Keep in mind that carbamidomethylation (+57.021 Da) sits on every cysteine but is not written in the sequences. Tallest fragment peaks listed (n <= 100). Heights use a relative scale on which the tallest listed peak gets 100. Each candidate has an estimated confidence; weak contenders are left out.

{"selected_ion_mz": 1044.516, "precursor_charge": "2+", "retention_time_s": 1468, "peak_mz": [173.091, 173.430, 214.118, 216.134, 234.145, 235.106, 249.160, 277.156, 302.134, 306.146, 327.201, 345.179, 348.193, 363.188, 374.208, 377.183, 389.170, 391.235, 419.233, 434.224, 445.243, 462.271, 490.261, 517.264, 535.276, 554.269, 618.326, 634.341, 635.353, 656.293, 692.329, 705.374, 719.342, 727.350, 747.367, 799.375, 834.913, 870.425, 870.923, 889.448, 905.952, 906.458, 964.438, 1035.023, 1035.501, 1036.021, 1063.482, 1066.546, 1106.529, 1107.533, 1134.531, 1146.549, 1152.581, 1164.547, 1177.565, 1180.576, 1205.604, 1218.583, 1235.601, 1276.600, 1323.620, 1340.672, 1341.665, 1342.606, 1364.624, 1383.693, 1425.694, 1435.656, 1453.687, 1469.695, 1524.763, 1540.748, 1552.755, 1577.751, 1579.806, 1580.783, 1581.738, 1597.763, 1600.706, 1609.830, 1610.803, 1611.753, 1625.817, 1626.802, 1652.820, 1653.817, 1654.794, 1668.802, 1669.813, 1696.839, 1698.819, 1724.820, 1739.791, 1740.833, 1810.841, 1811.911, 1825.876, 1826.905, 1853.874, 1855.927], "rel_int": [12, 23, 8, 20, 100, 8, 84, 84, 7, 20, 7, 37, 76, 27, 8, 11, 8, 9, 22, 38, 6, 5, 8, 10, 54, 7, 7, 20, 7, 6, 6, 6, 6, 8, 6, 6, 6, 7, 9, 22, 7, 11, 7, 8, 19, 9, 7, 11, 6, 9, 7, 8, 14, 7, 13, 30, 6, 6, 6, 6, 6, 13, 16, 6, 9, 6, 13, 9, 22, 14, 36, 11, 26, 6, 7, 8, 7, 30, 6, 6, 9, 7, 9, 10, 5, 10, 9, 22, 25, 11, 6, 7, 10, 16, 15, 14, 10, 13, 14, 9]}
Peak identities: y2 +SK 234.145; y3 +E 363.188; y4 +A 434.224; y11 1341.665; y15 1669.813; y16 +A 1740.833; y16++ 870.923; b2 +LY 277.156; b3 +A 348.193; b4 +A 419.233; b5 +A 490.261; b7 +GA 618.326; b8 +E 747.367; b10 +YR 1066.546; b11 +N 1180.576; b14 +W(kyn)AV 1540.748; b15 +N 1654.794; y2-H2O 216.134; y3-H2O 345.179; y12-NH3 1453.687; y12-NH3++ 727.350; y14-NH3 1581.738; a2 249.160; a4 391.235; a5 462.271; a11 1152.581; a15 1626.802; parent-H2O++ 1035.501; int. VN 214.118; int. YA 235.106; int. YAA 306.146; int. YAAA 377.183
Interpretation: LYAAAGAEYRNW(kyn)AVNAESK
ID confidence: 80%
Measured neutral mass: 2087.017 Da

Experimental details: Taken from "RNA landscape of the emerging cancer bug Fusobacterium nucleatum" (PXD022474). Species of origin: Fusobacterium nucleatum subsp. nucleatum ATCC 23726. Recorded for this sample: strain: ATCC 23726. Protein cleavage by trypsin. Acquired on Orbitrap Fusion with HCD.